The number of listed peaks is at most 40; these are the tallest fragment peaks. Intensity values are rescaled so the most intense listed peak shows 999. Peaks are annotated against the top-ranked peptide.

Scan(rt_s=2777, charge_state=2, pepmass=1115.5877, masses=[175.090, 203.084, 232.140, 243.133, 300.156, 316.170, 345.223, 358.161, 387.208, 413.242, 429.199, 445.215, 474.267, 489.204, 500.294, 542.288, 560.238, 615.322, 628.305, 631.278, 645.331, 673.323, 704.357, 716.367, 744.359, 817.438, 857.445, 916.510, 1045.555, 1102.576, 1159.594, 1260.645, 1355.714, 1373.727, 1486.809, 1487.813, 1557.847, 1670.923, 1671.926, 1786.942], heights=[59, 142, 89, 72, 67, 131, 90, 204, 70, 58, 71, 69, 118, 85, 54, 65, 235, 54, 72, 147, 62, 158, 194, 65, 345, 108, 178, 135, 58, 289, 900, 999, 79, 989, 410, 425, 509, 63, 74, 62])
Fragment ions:
a2	175.09
b2	203.08
y2	232.14
internal-LE	243.13
internal-DIA	300.16
b3	316.17
y3	345.22
internal-LED	358.16
internal-DIAI	413.24
internal-EDIA	429.20
b4	445.22
y4	474.27
internal-MLED	489.20
b5	560.24
a6	645.33
b6	673.32
y6	704.36
a7	716.37
b7	744.36
y7	817.44
b8	857.45
y8	916.51
y9	1045.56
y10	1102.58
y11	1159.59
y12	1260.65
y13-H2O	1355.71
y13	1373.73
y14	1486.81
y14 iso1	1487.81
y15	1557.85
y16	1670.92
y16 iso1	1671.93
Ranked matches:
- AMLEDIAILTGGEVITEELGR (99%)
PTMs: none
Elemental formula: C96H164N24O34S
Calculated monoisotopic mass: 2229.1562 Da
Share of listed intensity explained: 93%
Cleavages seen: 17 of 20
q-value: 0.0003
Precursor neutral mass: 2229.161 Da

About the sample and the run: Peptides were generated by digestion with trypsin. MS/MS on Q Exactive HF, fragmentation by HCD.